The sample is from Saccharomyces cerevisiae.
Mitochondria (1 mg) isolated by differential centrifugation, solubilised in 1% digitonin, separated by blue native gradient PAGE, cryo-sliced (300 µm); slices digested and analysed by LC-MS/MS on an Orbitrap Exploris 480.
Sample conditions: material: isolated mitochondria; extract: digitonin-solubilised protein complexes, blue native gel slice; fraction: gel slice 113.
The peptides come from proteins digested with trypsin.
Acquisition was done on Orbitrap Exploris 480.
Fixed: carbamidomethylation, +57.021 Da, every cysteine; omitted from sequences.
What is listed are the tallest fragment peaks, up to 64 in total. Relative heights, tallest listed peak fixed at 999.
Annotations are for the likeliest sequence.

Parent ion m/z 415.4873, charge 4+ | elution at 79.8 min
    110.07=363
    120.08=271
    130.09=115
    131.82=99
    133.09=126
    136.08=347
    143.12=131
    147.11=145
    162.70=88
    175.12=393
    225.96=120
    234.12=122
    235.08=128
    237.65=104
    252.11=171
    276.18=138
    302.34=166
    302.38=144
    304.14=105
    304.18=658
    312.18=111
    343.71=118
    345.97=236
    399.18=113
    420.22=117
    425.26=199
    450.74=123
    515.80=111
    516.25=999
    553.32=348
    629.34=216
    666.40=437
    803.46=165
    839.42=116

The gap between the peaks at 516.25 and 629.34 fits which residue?
It works out to 113.09, which fits leucine or isoleucine (L/I) (residue mass 113.08).

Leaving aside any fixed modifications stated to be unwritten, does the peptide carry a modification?
No, none to report.

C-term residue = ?
Arginine, R.

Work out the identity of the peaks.
175.12 y1
312.18 y2
425.26 y3
553.32 y4
666.40 y5
803.46 y6
515.80 y8 2+
304.18 b2
516.25 b4
629.34 b5
450.74 y7-NH3 2+
420.22 b7-NH3 2+
276.18 a2
252.11 int(NH)
110.07 imm. H
120.08 imm. F

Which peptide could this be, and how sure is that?
RFPDLINHLQIHR [0.99]

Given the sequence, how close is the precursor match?
Expected m/z 415.4864; deviation +2.2 ppm.

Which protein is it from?
Exoribonuclease II, mitochondrial (DSS1, P39112), residues 838 to 850.